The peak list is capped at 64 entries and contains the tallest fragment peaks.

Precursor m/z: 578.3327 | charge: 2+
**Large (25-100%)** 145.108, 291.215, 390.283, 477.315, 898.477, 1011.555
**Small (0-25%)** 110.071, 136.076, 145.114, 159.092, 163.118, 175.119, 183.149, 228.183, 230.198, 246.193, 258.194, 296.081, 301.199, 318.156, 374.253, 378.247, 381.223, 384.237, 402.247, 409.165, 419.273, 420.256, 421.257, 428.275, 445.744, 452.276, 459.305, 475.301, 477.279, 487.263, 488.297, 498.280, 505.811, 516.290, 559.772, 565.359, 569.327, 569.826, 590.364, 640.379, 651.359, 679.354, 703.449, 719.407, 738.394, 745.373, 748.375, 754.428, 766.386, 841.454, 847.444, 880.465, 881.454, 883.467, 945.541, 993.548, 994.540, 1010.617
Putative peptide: (itraq4)-IGSNYSVK(itraq4) (0.99)
Precursor mass error: -2.6 ppm
Explained intensity: 61%
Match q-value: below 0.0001
Source protein: Sulfide:quinone oxidoreductase, mitochondrial (Sqor, Q9R112)
Location: 166-173
Precursor neutral mass: 1154.651 Da
Residues whose order the peaks leave open: none
Ion assignments: 291.215 [y_1], 145.108 [tag ion], 898.477 [y_7], 477.315 [y_3], 390.283 [y_2], 516.290 [b_4], 640.379 [y_4], 679.354 [b_5], 748.375 [b_6-H2O], 402.247 [b_3], 651.359 [a_5], 258.194 [b_1], 230.198 [a_1], 766.386 [b_6], 384.237 [b_3-H2O], 841.454 [y_6], 754.428 [y_5], 136.076 [immonium Y], 880.465 [y_7-H2O], 569.826 [parent-NH3^2+], 374.253 [a_3], 498.280 [b_4-H2O], 459.305 [y_3-H2O], 569.327 [parent-H2O^2+], 881.454 [y_7-NH3], 847.444 [b_7-H2O], 488.297 [a_4], 738.394 [a_6]

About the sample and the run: The sample comes from Mus musculus. Recorded for this sample: material: sperm; itraq mix: Cmtm4 knockout and wild type. The proteins underwent trypsin digestion. Instrument = Q Exactive.